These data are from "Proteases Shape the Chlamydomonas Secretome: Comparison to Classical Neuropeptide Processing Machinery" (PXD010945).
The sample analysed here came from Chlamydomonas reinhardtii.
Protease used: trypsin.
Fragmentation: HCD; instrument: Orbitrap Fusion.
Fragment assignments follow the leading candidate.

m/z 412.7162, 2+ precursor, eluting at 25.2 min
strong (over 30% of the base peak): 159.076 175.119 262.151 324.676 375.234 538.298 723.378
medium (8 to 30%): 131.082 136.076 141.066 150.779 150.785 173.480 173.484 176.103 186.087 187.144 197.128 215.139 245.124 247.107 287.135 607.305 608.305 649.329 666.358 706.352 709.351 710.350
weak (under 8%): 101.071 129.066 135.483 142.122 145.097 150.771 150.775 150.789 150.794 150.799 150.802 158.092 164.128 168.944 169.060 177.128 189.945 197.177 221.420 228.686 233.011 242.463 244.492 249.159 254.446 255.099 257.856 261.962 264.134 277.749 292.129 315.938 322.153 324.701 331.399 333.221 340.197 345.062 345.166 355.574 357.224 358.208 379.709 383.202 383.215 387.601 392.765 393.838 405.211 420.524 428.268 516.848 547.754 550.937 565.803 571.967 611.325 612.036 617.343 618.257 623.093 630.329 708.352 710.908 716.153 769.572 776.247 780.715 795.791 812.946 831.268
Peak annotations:
101.071	Imm-Q
131.082	a2
136.076	Imm-Y
141.066	b2-18
158.092	y1-17
159.076	b2
175.119	y1
186.087	internal GQ
245.124	y2-17
262.151	y2
264.134	internal QY-28
287.135	b3
292.129	internal QY
324.676	y5-18^2+
357.224	y3-18
358.208	y3-17
375.234	y3
405.211	internal QYL
538.298	y4
649.329	y5-17
666.358	y5
706.352	y6-17
723.378	y6
Suggested sequence: TGQYLSR
How sure: very high
Also possible: nothing close
Explained intensity: 52% | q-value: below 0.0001 | Source protein: Elongation factor P (CHLRE_16g691000v5, A0A2K3CSJ6) | Residues: 207-213 | Taxon: Chlamydomonas reinhardtii | Observed mass: 823.418 Da | Order taken from the database: none